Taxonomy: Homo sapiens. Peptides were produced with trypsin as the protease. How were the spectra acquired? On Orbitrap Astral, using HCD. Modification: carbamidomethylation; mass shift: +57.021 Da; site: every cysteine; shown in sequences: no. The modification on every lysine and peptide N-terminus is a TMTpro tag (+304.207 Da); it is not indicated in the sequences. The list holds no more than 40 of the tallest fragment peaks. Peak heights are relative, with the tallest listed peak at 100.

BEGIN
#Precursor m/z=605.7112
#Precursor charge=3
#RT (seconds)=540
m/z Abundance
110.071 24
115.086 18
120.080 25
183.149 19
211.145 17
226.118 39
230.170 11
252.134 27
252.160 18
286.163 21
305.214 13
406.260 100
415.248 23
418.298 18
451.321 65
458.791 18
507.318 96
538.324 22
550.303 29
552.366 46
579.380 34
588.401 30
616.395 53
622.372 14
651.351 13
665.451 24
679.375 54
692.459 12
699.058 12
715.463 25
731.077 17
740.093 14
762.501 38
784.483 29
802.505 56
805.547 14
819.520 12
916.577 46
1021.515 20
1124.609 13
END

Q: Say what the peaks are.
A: 451.321: y_1 +K, 552.366: y_2 +T, 665.451: y_3 +L, 762.501: y_4 +P, 819.520: y_5 +G, 916.577: y_6 +P, 458.791: y_6(2+), 507.318: y_7(2+) +P, 406.260: b_1 +T, 616.395: b_3 +PL, 715.463: b_4 +V, 802.505: b_5 +S, 784.483: b_5-H2O, 588.401: a_3, 183.149: internal PL-CO, 211.145: internal PL, 252.134: internal PPG, 305.214: cleaved tag

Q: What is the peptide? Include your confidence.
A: TPLVSPPGPLTK
Confidence: 99%
Other possibilities: n/a